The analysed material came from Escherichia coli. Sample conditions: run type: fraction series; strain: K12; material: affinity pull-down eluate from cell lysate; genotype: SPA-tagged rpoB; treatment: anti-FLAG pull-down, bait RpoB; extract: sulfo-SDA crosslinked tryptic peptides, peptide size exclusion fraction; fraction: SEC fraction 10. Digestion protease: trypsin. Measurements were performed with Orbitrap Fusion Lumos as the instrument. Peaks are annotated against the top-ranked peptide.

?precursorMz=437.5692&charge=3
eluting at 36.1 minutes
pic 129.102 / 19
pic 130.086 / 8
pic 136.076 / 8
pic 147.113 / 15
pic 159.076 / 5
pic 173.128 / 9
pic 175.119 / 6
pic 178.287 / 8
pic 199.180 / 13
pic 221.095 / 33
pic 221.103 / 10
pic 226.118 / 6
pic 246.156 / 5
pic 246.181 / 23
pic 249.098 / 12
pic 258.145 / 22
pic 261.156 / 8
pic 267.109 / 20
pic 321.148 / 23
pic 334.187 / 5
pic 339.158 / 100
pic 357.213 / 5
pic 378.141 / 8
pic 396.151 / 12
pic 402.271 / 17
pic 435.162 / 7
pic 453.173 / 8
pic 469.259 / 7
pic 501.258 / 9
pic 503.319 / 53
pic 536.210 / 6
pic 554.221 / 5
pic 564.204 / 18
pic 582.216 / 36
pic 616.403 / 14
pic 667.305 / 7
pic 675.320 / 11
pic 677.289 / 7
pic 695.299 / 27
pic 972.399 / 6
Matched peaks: y1+ = 147.113 | y2+ = 246.181 | y3++ = 173.128 | y4+ = 402.271 | y5+ = 503.319 | y6+ = 616.403 | b2+ = 267.109 | b3+ = 396.151 | b4+ = 453.173 | b5+ = 582.216 | b6+ = 695.299 | y1-H2O+ = 129.102 | y1-NH3+ = 130.086 | b2-H2O+ = 249.098 | b3-H2O+ = 378.141 | b4-H2O+ = 435.162 | b5-H2O+ = 564.204 | b6-H2O+ = 677.289 | a5+ = 554.221 | a6+ = 667.305 | int(TG) = 159.076 | int(TGV) = 258.145 | int(TGVV) = 357.213
Top candidate: EHEGEIITGVVK
Assignment confidence: 99%
Runners-up: none in contention
Mods: none | Theoretical neutral mass: 1309.6878 Da | Precursor mass error: -1.5 ppm | Matched intensity: 57% | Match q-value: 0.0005 | Species: Escherichia coli